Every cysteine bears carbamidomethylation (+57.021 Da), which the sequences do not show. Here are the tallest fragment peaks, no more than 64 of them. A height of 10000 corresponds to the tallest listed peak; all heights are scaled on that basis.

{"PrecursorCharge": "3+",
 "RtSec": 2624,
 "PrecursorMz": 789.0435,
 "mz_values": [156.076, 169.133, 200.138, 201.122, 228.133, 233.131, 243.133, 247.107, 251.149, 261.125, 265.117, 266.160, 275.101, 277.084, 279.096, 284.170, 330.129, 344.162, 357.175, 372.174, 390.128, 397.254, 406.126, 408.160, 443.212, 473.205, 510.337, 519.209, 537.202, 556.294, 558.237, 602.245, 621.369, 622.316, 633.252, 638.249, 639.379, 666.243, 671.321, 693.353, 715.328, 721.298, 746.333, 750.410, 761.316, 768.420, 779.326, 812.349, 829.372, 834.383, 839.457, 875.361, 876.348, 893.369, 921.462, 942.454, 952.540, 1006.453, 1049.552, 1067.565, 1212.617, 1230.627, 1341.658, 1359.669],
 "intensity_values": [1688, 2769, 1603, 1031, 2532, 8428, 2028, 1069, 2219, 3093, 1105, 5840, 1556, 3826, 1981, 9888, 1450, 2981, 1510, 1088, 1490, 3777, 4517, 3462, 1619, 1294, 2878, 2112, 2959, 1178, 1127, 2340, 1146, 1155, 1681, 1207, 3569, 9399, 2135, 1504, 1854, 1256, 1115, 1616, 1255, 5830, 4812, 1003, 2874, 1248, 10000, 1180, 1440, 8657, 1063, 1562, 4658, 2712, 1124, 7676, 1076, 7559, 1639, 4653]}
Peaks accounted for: 284.170 y2, 397.254 y3, 510.337 y4, 639.379 y5, 768.420 y6, 839.457 y7, 952.540 y8, 1067.565 y9, 1230.627 y10, 1359.669 y11, 261.125 b2, 408.160 b3, 537.202 b4, 666.243 b5, 779.326 b6, 893.369 b7, 1006.453 b8, 266.160 y2-H2O, 621.369 y5-H2O, 750.410 y6-H2O, 1049.552 y9-H2O, 1212.617 y10-H2O, 1341.658 y11-H2O, 344.162 b3-CH4SO, 473.205 b4-CH4SO, 602.245 b5-CH4SO, 715.328 b6-CH4SO, 761.316 b6-H2O, 829.372 b7-CH4SO, 875.361 b7-H2O, 876.348 b7-NH3, 942.454 b8-CH4SO, 233.131 a2, 638.249 a5, 200.138 internal-LN-CO, 228.133 internal-LN, 243.133 internal-EL, 251.149 internal-LH, 277.084 internal-M[+15.9949]E, 279.096 internal-YD, 330.129 internal-AEE, 357.175 internal-ELN, 372.174 internal-EEL, 406.126 internal-M[+15.9949]EE, 443.212 internal-LAEE, 519.209 internal-IM[+15.9949]EE
Top hit: M[+15.9949]IM[+15.9949]EELNIEYDLAEELLHK
How sure: almost certain, 99%
Modified residues: oxidation on M1 and oxidation on M3; Chemical formula: C103H165N23O36S2; Calculated monoisotopic mass: 2364.1229 Da; Precursor mass error: -6.0 ppm; From protein: N-acetylmuramic acid 6-phosphate etherase (murQ, A5FAF8); Species: Flavobacterium johnsoniae; Precursor neutral mass: 2364.109 Da; Stretches of unproven order: M1-I2, H18-K19

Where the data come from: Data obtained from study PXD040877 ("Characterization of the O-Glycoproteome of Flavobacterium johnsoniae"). The biological material was derived from Flavobacterium johnsoniae UW101. Sample conditions: strain: UW101; material: soluble fraction; extract: SDS-PAGE gel bands, trypsin digest. enzyme=trypsin. Instrument: Orbitrap Fusion Lumos.